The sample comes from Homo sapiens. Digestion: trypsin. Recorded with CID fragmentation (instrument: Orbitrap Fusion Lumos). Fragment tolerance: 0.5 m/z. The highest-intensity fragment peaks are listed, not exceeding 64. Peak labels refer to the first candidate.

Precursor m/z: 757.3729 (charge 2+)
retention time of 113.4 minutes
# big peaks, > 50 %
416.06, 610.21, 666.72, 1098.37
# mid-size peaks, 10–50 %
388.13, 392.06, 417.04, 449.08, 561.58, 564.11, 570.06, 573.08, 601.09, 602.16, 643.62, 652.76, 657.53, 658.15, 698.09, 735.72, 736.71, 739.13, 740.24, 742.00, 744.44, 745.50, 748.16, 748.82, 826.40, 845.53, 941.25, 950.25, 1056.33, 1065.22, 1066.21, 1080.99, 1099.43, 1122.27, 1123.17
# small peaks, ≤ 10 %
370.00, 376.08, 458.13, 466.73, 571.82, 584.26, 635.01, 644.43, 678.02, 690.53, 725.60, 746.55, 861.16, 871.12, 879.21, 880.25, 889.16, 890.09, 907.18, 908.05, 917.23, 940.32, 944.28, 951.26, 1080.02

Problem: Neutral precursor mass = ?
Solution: First m/z − 1.00728, then × 2: 1512.731 Da.

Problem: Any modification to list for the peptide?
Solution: Reportable modification: yes; a TMT 6/10/11-plex tag on the N-terminus.

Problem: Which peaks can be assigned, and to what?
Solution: {"a2": 388.13, "y3": 392.06, "b2": 416.06, "b2 isotope": 417.04, "y4": 449.08, "y5": 564.11, "b4": 570.06, "y6": 635.01, "prec-H2O++": 748.16, "b7-H2O": 861.16, "b7": 879.21, "y9": 944.28, "b8": 950.25, "b8 isotope": 951.26, "b9": 1065.22, "b9 isotope": 1066.21, "y11": 1098.37, "y11 isotope": 1099.43, "b10": 1122.27, "b10 isotope": 1123.17}

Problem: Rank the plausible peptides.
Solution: [+229.1629]-GEPGPPDADGPLY
Confidence: 99%
Other possibilities: -

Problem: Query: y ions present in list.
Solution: y3, y4, y5, y6, y9 and y11.

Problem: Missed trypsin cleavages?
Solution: None were missed.

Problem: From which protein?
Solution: Ribosome-binding protein 1 (RRBP1, Q9P2E9), residues 635 to 647.

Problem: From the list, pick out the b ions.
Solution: b2, b4, b7, b8, b9 and b10.